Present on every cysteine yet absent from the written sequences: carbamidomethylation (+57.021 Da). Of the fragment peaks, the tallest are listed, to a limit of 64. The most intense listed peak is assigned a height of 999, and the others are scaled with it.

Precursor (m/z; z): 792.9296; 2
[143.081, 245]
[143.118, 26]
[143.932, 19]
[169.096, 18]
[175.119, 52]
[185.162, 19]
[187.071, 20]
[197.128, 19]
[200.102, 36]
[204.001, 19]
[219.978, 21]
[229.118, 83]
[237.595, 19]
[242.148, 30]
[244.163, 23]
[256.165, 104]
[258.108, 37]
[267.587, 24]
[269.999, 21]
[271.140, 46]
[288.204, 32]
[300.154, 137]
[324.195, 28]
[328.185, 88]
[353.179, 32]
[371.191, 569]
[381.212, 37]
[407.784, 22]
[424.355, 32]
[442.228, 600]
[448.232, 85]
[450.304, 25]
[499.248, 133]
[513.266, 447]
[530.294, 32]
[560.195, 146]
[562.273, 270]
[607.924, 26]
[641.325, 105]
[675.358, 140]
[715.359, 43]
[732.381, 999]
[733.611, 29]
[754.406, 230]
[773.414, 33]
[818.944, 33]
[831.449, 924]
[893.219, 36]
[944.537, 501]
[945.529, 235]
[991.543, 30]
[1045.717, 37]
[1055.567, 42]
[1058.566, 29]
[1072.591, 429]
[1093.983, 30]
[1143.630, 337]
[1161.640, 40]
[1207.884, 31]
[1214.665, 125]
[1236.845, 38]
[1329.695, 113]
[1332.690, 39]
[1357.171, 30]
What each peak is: y1 175.119; y2 288.204; y3 448.232; y4 562.273; y5 675.358; y6 732.381; y7 831.449; y8 944.537; y9 1072.591; y10 1143.630; y11 1214.665; y12 1329.695; b1 143.081; b2 256.165; b3 371.191; b4 442.228; b5 513.266; b6 641.325; b7 754.406; y6-NH3 715.359; y9-NH3 1055.567; b3-H2O 353.179; int. DA 187.071; int. AQ 200.102; int. LD 229.118; int. QI 242.148; int. DAA 258.108; int. AAQ 271.140; int. LDA 300.154
Suggested sequence: [+43.0058]-VLDAAQIVGLNCLR [99%]
Mods: carbamylation on the N-terminus | Calculated monoisotopic mass: 1583.8454 Da | Backbone bonds with an ion: 13 of 13 | Taxon: Homo sapiens | Residues whose order the peaks leave open: none

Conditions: Species of origin: Homo sapiens. Conditions of this sample: strain: NB4; material: cells; medium: RPMI-1640; method: label-free nanoLC-MS/MS, Q Exactive, Top10 HCD. The technique used to fragment the peptides was HCD.